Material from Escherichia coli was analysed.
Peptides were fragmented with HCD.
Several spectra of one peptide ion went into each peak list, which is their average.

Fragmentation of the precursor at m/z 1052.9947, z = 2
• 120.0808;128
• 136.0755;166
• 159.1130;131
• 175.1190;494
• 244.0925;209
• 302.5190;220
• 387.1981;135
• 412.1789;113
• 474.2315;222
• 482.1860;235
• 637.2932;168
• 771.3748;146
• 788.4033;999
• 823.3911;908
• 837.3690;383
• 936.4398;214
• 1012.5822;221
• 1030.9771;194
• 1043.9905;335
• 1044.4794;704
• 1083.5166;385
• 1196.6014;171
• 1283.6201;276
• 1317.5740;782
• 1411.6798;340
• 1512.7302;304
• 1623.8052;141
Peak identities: y1 = 175.12, y3 = 387.20, y4 = 474.23, y5 = 637.29, y7 = 837.37, y8 = 936.44, y9 = 1083.52, y10 = 1196.60, y11 = 1283.62, y13 = 1411.68, y14 = 1512.73, b5-H2O = 412.18, a2 = 159.11, prec-H2O^2 = 1043.99, prec-NH3^2 = 1044.48, int(GGE) = 244.09, immonium F = 120.08, immonium Y = 136.08
Proposed peptides:
* SVGGEYTGASIFVAEYSPDR: 0.99
Theoretical neutral mass: 2103.9749 Da
Share of listed intensity explained: 56%
Backbone bonds with an ion: 11 of 19
Organism: Escherichia coli
Order taken from the database: S1-Y6, G8-A9, A14-E15, P18-D19